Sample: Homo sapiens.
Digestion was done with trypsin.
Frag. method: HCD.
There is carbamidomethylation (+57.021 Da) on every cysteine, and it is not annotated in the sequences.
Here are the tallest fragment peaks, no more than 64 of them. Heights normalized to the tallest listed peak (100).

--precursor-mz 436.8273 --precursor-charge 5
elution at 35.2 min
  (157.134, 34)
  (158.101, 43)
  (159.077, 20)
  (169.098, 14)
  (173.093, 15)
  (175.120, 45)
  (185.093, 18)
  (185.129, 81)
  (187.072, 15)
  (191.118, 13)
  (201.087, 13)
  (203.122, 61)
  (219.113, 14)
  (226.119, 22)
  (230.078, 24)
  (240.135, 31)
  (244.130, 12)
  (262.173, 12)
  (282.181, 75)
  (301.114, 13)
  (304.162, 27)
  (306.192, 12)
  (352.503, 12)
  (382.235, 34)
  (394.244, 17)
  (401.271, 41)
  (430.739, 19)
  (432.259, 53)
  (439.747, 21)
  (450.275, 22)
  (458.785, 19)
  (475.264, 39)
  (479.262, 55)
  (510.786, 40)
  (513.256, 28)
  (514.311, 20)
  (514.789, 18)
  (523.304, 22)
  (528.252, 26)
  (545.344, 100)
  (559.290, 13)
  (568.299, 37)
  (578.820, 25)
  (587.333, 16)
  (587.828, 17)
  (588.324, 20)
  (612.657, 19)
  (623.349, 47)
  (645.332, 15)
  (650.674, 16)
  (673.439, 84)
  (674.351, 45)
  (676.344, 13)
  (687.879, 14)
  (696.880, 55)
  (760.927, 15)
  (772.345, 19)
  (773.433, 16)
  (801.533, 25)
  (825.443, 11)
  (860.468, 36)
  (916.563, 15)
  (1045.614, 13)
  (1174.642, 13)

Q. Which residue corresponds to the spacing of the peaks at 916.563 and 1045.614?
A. Gap of 129.051 observed, consistent with residue mass 129.043 for glutamate (E).

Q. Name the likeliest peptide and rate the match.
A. MVNDAEKFAEEDKKLKER (confidence 0.99)

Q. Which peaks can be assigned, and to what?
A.
DA-CO internal 159.077
AE-CO internal 173.093
y1 175.120
DA internal 187.072
FA-CO internal 191.118
AE internal 201.087
a2 203.122
FA internal 219.113
ND internal 230.078
DK internal 244.130
NDA internal 301.114
y2 304.162
y7+++ 306.192
y6++ 401.271
y3 432.259
y7-NH3++ 450.275
y7++ 458.785
y8-NH3++ 514.789
y8++ 523.304
y4 545.344
y9-H2O++ 578.820
y9++ 587.828
y9++ isotope 588.324
y15+++ 612.657
y10++ 623.349
y16+++ 650.674
y5 673.439
y11-H2O++ 687.879
y11++ 696.880
y12++ 760.927
y6 801.533
y13++ 825.443
y7 916.563
y8 1045.614
y9 1174.642